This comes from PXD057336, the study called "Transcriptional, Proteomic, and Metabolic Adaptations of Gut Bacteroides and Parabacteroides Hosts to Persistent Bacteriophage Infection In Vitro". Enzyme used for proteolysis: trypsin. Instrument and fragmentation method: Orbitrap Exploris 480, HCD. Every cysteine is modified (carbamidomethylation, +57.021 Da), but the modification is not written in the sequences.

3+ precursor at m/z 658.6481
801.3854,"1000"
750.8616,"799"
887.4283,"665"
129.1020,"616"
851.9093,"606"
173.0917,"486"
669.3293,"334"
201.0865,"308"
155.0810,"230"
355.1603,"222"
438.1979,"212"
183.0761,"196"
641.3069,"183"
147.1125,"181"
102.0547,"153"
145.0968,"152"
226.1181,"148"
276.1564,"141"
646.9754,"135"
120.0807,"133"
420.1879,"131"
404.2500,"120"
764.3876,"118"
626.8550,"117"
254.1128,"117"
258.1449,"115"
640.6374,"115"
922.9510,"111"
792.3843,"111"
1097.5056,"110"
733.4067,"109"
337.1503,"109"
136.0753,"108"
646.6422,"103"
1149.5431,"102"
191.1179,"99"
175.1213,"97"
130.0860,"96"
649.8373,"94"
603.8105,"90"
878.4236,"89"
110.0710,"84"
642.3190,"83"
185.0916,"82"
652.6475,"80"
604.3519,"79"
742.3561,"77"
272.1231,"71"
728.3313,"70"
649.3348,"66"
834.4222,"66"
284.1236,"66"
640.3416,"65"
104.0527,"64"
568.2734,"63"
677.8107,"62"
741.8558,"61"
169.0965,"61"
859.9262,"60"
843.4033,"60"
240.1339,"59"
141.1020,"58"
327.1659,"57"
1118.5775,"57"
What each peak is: y1 +K = 147.1125, y2 +E = 276.1564, y3 +K = 404.2500, y6 +ESI = 733.4067, y10 2+ = 603.8105, y11 2+ +M = 669.3293, y12 2+ +Y = 750.8616, y13 2+ +T = 801.3854, y14 2+ +T = 851.9093, y14 3+ = 568.2734, y15 2+ +A = 887.4283, y16 2+ +A = 922.9510, b2 +EA = 201.0865, b3 +A = 272.1231, y1-H2O = 129.1020, y1-NH3 = 130.0860, y2-H2O = 258.1449, y12-H2O 2+ = 741.8558, y13-H2O 2+ = 792.3843, y14-NH3 2+ = 843.4033, y15-H2O 2+ = 878.4236, b2-H2O = 183.0761, b3-H2O = 254.1128, b4-H2O = 355.1603, a1 = 102.0547, a2 = 173.0917, precursor-H2O 3+ = 652.6475, Imm-M = 104.0527, Imm-Y = 136.0753, y12-H2O 2+ iso1 = 742.3561
Leading candidate: EAATTYMREGMESIKEK, probability 0.99
Chemical formula: C82H136N22O30S2 | Backbone bonds with an ion: 11 of 16 | Precursor neutral mass: 1972.922 Da | Stretches of unproven order: R8-M11, E12-I14